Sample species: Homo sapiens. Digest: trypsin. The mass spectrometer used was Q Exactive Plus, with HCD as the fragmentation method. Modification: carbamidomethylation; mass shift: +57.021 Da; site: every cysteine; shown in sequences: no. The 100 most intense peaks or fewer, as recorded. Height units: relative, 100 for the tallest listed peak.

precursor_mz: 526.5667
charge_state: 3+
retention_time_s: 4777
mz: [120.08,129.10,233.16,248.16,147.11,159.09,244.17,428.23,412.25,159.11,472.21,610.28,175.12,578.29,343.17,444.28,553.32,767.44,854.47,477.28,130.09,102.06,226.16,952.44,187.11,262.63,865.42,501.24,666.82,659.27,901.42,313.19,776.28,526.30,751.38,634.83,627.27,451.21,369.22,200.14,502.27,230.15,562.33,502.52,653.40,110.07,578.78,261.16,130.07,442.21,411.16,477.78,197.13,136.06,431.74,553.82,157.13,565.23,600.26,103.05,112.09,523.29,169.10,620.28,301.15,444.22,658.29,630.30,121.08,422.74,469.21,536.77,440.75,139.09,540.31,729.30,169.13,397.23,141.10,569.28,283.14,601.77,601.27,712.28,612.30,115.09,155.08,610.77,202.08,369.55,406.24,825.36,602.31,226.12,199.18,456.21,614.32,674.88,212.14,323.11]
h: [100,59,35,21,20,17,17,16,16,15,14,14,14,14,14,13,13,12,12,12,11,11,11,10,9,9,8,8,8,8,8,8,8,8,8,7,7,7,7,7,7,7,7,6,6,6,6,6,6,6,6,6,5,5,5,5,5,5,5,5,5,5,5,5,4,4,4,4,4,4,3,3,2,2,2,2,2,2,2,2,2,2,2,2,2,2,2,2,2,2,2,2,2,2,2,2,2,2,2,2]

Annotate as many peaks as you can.
| m/z | ion |
|---|---|
| 147.11 | y1 |
| 248.16 | y2 |
| 444.28 | y4 |
| 659.27 | y10^2 |
| 261.16 | b2 |
| 129.10 | y1-H2O |
| 130.09 | y1-NH3 |
| 230.15 | y2-H2O |
| 536.77 | y9-H3PO4^2 |
| 610.28 | y10-H3PO4^2 |
| 627.27 | y10-CH4SO^2 |
| 666.82 | y11-H3PO4^2 |
| 233.16 | a2 |
| 102.06 | imm(E) |
| 112.09 | imm(R-NH3) |
| 120.08 | imm(F) |
| 121.08 | imm(F)+i |

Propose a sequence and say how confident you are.
FLM[+15.9949]ECRNS[+79.9663]PVTK
Conf.: very high, 99%

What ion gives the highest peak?
Ion: imm(F). m/z: 120.08. Corresponds to the immonium ion of phenylalanine.

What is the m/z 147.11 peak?
m/z 147.11 is due to y1, that is, the last residue (K), charge 1+.